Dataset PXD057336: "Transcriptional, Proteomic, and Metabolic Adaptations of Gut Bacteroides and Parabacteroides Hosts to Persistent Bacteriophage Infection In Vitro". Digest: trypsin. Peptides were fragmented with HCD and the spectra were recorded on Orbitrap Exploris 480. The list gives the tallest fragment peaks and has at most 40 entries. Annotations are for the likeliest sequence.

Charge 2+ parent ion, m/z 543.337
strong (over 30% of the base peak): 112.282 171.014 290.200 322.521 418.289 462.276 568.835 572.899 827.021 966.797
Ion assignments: 462.276 (y4)
Top candidate: LLLGNLSSLR, about even, 60%